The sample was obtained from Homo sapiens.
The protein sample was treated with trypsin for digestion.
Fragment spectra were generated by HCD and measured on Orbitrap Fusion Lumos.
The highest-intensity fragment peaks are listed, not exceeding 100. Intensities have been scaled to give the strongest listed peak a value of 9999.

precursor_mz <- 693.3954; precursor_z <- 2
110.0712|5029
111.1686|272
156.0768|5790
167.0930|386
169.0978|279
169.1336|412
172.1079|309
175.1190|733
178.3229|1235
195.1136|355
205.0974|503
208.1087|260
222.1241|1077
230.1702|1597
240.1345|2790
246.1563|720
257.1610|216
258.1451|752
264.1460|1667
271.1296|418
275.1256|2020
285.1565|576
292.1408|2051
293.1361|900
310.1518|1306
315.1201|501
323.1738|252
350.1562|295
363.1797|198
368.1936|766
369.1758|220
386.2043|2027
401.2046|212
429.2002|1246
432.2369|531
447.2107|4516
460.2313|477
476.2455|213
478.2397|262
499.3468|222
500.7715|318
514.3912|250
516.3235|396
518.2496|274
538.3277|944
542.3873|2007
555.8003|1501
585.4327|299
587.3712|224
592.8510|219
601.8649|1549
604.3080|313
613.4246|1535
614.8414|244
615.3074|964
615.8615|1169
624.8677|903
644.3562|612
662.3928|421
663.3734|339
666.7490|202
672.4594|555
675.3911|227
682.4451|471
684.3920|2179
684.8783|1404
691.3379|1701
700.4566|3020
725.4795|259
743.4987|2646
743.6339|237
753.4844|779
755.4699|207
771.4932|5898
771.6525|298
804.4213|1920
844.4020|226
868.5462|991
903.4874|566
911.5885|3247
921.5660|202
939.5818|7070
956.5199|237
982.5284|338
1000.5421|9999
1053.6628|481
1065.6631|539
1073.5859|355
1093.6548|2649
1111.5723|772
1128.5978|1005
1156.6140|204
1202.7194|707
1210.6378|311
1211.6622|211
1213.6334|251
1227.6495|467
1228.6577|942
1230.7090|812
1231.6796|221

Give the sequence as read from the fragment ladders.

The precursor appears at m/z 693.3954 with charge 2+; its neutral mass is 1384.776 Da.

y ions in order from the C-terminus, measured from water plus a proton (19.018):
y1 156.0768: +137.0590 = H
y2 293.1361: +137.0593 = H
y3 350.1562: +57.0201 = G
y4 447.2107: +97.0545 = P
y5 518.2496: +71.0389 = A
y 844.4020: +326.1524 = a gap (residues unknown)
From: last y ion; to: whole peptide (MH+); difference: 541.38 = a gap (residues unknown)

Start at 1.007 (a proton) and follow the b series from the N-terminus:
b 542.3873: +541.3800 = a gap (residues unknown)
b 613.4246: +71.0373 = A
b 700.4566: +87.0320 = S
b 771.4932: +71.0366 = A
b 868.5462: +97.0530 = P
b 939.5818: +71.0356 = A
b 1093.6548: +154.0730 = a mass that would fit G + P
b 1230.7090: +137.0542 = H
From the last b ion to the whole peptide (MH+, less water): 137.06 = H

These singly charged ions give only part of the sequence: <gap 541.3800>ASAPAPGHH.

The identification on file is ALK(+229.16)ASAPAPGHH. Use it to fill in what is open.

The gap of 541.3800 is ALK(+229.16), calculated 541.379.
Peptide mass: 1384.778 Da (calculated).

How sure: 99%
Peaks accounted for:
y1 +H: 156.0768
y2 +H: 293.1361
y3 +G: 350.1562
y4 +P: 447.2107
y5 +A: 518.2496
y9: 844.4020
b3 +ALK(+229.16): 542.3873
b4 +A: 613.4246
b5 +S: 700.4566
b6 +A: 771.4932
b7 +P: 868.5462
b8 +A: 939.5818
b10 +PG: 1093.6548
b11 +H: 1230.7090
b11^2+: 615.8615
y2-H2O: 275.1256
y4-H2O: 429.2002
b5-H2O: 682.4451
b6-H2O: 753.4844
b8-H2O: 921.5660
b10-H2O^2+: 538.3277
a3: 514.3912
a4: 585.4327
a5: 672.4594
a6: 743.4987
a8: 911.5885
a10: 1065.6631
a11: 1202.7194
prec-H2O^2+: 684.3920
prec-NH3^2+: 684.8783
internal-AP: 169.0978
internal-APA: 240.1345
internal-PGH: 292.1408
internal-PAPG: 323.1738
internal-APGH: 363.1797
internal-PAPGH: 460.2313
internal-K(+229.16)ASA: 587.3712
immonium H: 110.0712
cleaved tag: 230.1702